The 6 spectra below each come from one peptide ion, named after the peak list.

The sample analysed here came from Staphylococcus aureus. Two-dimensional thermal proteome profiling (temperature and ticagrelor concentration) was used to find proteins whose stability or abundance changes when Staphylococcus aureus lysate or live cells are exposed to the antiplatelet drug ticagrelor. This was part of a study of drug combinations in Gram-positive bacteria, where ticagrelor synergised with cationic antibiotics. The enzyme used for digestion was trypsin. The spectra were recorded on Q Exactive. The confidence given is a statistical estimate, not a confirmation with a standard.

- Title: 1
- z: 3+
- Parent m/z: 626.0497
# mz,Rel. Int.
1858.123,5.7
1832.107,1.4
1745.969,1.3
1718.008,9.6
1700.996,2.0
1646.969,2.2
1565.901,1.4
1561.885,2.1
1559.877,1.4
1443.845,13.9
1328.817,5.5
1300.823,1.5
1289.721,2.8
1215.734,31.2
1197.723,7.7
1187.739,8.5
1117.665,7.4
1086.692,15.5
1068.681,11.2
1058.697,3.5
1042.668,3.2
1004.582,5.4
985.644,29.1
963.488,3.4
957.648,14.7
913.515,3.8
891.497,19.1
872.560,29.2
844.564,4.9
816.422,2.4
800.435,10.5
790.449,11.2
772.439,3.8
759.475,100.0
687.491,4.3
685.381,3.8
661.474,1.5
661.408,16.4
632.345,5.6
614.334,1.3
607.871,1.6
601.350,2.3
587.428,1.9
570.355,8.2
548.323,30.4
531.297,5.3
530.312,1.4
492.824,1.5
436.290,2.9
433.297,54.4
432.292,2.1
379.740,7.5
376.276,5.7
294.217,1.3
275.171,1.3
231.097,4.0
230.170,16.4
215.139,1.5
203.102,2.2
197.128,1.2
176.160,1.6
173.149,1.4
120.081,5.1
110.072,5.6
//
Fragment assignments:
  197.13 internal IT-H2O
  203.10 internal TE-CO
  215.14 internal IT
  230.17 cleaved tag
  231.10 internal TE
  294.22 b1(2+)
  376.28 y1
  433.30 y2
  530.31 y3-H2O
  531.30 y3-NH3
  548.32 y3
  587.43 b1
  661.41 y4
  759.48 b3
  772.44 y5-H2O
  790.45 y5
  844.56 a4
  872.56 b4
  891.50 y6
  957.65 a5
  985.64 b5
  1004.58 y7
  1058.70 a6
  1068.68 b6-H2O
  1086.69 b6
  1117.67 y8
  1187.74 a7
  1197.72 b7-H2O
  1215.73 b7
  1289.72 y10
  1300.82 a8
  1328.82 b8
  1443.85 b9
Proposed peptide: [TMT6plex]-K[TMT6plex]GDIITEIDGK[TMT6plex], probability 99%

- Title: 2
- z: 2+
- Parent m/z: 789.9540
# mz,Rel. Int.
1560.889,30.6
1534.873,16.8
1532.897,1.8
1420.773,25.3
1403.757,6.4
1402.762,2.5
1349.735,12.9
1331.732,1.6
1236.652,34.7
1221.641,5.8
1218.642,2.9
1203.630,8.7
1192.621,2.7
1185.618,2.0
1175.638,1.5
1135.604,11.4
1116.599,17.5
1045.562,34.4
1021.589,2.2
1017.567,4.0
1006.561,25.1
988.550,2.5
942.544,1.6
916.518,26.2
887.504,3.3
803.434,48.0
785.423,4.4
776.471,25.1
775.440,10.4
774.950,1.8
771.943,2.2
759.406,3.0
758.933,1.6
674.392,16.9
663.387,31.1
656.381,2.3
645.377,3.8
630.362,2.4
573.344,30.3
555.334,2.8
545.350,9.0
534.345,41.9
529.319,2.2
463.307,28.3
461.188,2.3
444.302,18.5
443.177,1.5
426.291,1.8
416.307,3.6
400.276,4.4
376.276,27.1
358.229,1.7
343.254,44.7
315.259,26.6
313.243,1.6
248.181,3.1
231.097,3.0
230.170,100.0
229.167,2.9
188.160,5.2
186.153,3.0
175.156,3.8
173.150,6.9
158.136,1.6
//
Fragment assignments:
  230.17 cleaved tag
  231.10 internal TE
  315.26 a1
  343.25 b1
  376.28 y1
  416.31 a2
  426.29 b2-H2O
  444.30 b2
  461.19 internal TETE
  463.31 y2
  534.35 y3
  545.35 a3
  555.33 b3-H2O
  573.34 b3
  645.38 y4-H2O
  656.38 b4-H2O
  663.39 y4
  674.39 b4
  775.44 a5
  776.47 y5
  785.42 b5-H2O
  803.43 b5
  887.50 y6-H2O
  916.52 b6
  988.55 y7-H2O
  1006.56 y7
  1017.57 a7
  1045.56 b7
  1116.60 b8
  1135.60 y8
  1175.64 a9
  1185.62 b9-H2O
  1203.63 b9
  1218.64 y9-H2O
  1236.65 y9
Proposed peptide: [TMT6plex]-LTETEIEASK[TMT6plex], probability 99%

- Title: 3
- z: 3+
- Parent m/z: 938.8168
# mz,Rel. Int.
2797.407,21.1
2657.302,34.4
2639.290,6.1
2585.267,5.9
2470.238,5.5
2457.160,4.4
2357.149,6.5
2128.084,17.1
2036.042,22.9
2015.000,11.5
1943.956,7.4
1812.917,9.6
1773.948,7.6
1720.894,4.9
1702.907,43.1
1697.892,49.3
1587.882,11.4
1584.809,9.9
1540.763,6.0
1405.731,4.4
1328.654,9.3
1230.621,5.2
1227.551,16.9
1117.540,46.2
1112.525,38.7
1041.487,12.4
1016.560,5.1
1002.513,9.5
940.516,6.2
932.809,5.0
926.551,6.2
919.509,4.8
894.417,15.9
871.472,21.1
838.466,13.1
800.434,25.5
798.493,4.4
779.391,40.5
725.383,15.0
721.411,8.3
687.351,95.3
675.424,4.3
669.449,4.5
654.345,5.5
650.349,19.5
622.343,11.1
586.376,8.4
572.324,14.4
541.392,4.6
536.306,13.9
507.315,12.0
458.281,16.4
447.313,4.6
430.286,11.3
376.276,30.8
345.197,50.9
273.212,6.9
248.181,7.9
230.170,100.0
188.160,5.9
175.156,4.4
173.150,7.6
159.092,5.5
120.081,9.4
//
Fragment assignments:
  120.08 F immonium
  230.17 cleaved tag
  345.20 b1
  376.28 y1
  430.29 a2
  458.28 b2
  536.31 y2
  572.32 b3
  586.38 internal DLK[TMT6plex]
  650.35 y3
  687.35 b4
  779.39 y4
  800.43 b5
  871.47 b6
  894.42 y5
  932.81 precursor-H2O(3+)
  1002.51 b7
  1041.49 y6
  1112.53 y7
  1117.54 b8
  1227.55 y8
  1230.62 b9
  1584.81 y9
  1587.88 b10
  1697.89 y10
  1702.91 b11
  1773.95 b12
  1812.92 y11
  1943.96 y12
  2015.00 y13
  2036.04 b14
  2128.08 y14
  2357.15 y16
  2470.24 y17
Proposed peptide: [TMT6plex]-DINDIAMDLK[TMT6plex]DAFDENC[Carbamidomethyl]K[TMT6plex], probability 99%

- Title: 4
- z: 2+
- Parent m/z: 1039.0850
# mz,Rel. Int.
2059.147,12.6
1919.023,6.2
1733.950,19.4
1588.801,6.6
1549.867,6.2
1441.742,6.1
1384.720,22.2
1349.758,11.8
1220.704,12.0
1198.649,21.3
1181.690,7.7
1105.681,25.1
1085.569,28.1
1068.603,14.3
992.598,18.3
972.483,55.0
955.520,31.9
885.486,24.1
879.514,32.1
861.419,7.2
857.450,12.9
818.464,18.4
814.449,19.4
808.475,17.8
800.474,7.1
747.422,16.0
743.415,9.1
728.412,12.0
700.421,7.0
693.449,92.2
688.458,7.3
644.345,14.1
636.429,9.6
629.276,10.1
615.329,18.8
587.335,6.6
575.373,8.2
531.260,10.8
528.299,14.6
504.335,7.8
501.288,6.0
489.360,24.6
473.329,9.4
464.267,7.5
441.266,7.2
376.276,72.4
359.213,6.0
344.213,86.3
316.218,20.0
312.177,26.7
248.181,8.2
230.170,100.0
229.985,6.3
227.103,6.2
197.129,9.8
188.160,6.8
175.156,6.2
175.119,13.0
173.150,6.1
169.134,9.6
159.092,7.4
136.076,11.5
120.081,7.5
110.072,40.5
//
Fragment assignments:
  120.08 F immonium
  230.17 cleaved tag
  316.22 a1
  344.21 b1
  376.28 y1
  441.27 b2
  489.36 y2
  528.30 b3
  587.34 a4
  615.33 b4
  629.28 internal PSSIED
  636.43 y3
  693.45 y4
  700.42 a5
  728.41 b5
  808.48 y5
  857.45 b6
  879.51 y6
  972.48 b7
  992.60 y7
  1085.57 b8
  1105.68 y8
  1198.65 b9
  1220.70 y9
  1349.76 y10
  1384.72 b11
  1441.74 b12
  1549.87 y12
  1588.80 b13
  1733.95 y14
Proposed peptide: [TMT6plex]-NPSSIEDLIADGFIK[TMT6plex], probability 99%

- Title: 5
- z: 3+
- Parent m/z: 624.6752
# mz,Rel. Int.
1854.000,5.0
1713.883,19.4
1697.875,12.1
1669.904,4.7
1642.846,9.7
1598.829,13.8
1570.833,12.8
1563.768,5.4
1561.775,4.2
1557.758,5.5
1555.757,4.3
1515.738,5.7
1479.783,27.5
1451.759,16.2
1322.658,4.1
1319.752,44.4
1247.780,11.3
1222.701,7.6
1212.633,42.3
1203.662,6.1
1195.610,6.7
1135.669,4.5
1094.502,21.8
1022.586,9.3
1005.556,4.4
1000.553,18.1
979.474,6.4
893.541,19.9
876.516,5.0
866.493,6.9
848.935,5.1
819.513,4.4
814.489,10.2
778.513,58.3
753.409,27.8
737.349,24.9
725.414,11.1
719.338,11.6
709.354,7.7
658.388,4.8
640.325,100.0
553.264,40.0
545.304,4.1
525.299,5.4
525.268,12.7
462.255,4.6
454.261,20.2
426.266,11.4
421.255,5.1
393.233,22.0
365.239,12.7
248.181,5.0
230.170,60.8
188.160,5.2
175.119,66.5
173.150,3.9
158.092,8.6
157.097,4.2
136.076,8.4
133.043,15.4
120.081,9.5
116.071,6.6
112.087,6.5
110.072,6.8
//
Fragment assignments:
  112.09 R-NH3 immonium
  120.08 F immonium
  133.04 C(cam) immonium
  136.08 Y immonium
  158.09 y1-NH3
  175.12 y1
  230.17 cleaved tag
  365.24 a1
  393.23 b1
  421.26 y3
  525.27 a2
  553.26 b2
  709.35 a4
  719.34 b4-H2O
  737.35 b4
  778.51 y4
  876.52 y5-NH3
  893.54 y5
  979.47 b6
  1005.56 y6-NH3
  1022.59 y6
  1094.50 b7
  1135.67 y7
  1222.70 y8
  1319.75 y9
  1451.76 b8
  1479.78 y10
  1570.83 a9
  1598.83 b9
Proposed peptide: [TMT6plex]-YC[Carbamidomethyl]PSIEDK[TMT6plex]FVR, probability 99%

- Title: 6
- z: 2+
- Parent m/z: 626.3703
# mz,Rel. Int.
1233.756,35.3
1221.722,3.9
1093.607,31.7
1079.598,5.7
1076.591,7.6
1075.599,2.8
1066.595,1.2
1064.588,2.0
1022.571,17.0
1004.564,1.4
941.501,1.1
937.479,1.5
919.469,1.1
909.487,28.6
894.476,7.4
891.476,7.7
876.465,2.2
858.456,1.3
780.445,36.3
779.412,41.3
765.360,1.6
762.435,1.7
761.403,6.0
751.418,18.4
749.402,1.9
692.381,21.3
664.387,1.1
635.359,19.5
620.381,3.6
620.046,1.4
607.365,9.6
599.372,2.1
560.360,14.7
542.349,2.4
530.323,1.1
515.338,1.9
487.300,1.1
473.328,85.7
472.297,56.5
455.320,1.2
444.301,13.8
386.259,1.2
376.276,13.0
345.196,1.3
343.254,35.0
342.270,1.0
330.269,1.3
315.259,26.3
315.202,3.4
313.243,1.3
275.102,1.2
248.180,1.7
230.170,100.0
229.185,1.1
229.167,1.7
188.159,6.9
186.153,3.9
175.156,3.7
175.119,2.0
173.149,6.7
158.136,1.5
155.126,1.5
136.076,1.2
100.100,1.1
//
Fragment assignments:
  136.08 Y immonium
  230.17 cleaved tag
  315.26 a1
  343.25 b1
  376.28 y1
  444.30 a2
  455.32 y2-H2O
  472.30 b2
  473.33 y2
  542.35 y3-H2O
  560.36 y3
  599.37 y4-H2O
  607.37 a3
  635.36 b3
  664.39 a4
  692.38 b4
  751.42 a5
  761.40 b5-H2O
  762.44 y5-H2O
  779.41 b5
  780.45 y5
  858.46 b6-H2O
  876.47 b6
  891.48 y6-H2O
  909.49 y6
Proposed peptide: [TMT6plex]-LEYGSPK[TMT6plex], probability 99%